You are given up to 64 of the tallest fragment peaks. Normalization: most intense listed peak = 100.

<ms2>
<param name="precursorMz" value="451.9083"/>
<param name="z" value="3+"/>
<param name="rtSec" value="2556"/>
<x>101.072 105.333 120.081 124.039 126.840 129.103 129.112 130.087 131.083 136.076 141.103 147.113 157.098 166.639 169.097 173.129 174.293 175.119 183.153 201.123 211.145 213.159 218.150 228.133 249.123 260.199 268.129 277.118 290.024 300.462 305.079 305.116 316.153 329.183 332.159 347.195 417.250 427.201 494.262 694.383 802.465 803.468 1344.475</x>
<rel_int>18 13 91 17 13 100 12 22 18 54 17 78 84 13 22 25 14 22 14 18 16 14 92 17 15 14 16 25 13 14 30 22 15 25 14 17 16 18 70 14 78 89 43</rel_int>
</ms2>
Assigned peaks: 147.113 = y1, 218.150 = y2, 347.195 = y3, 494.262 = y4, 694.383 = y6, 211.145 = b2, 129.103 = y1-H2O, 130.087 = y1-NH3, 201.123 = y2-NH3, 329.183 = y3-H2O, 183.153 = a2, 332.159 = int PAY, 101.072 = immonium Q, 120.081 = immonium F, 136.076 = immonium Y
Proposed sequence: LPAYSQSLFEAK (high)
Formula: C63H96N14O19 | Theoretical neutral mass: 1352.6976 Da | Mass error: +4.0 ppm | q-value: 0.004 | Protein match: Cyanate hydratase (cyn1, A0A8S9A359) | Residues: 18-29 | Taxon: Sordaria macrospora | Measured neutral mass: 1352.703 Da

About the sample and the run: The sample material stems from Sordaria macrospora. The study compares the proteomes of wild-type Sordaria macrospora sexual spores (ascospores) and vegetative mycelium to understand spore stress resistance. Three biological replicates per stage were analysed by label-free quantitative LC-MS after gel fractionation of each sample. Conditions of this sample: genotype: wild type; medium: SWG medium. The proteins had been digested by trypsin. Acquisition: HCD on Q Exactive HF.